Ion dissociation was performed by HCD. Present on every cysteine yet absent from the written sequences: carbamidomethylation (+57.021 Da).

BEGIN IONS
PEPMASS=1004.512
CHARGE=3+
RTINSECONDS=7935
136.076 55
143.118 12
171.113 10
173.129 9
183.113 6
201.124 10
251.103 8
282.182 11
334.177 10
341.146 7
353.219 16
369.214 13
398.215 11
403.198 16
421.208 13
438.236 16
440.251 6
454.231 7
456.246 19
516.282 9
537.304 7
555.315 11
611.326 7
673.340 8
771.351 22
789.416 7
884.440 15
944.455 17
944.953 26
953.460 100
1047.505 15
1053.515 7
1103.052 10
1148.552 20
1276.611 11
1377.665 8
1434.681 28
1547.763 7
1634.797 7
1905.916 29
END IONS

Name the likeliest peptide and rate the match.
GLYSLSSVVTVPSSSLGTQTYICNVNHK (confident, 99%)

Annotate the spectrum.
953.46 is y17^2+, 136.08 is imm. Y, 1905.92 is y17, 1434.68 is y12, 944.95 is y17-NH3^2+, 771.35 is y6, 1148.55 is y9, 944.46 is y17-H2O^2+, 403.20 is b4-H2O, 884.44 is y7, 1047.51 is y8, 421.21 is b4, 143.12 is a2, 398.22 is y3, 1276.61 is y10, 201.12 is int. SL, 1103.05 is y20^2+, 334.18 is b3, 171.11 is b2, 516.28 is b5-H2O, 173.13 is int. SL-CO, 251.10 is int. YS, 1377.67 is y11, 1547.76 is y13, 611.33 is y5, 1053.52 is y19^2+, 1634.80 is y14, 789.42 is b8-H2O, 183.11 is int. SL-H2O

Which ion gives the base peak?
m/z: 953.460 | Ion: y17^2+ | Description: the last 17 residues (PSSSLGTQTYICNVNHK), charge 2+

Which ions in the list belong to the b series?
b2, b3 and b4.

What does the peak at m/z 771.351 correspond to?
The m/z 771.351 peak is y6, meaning the last 6 residues (CNVNHK), charge 1+.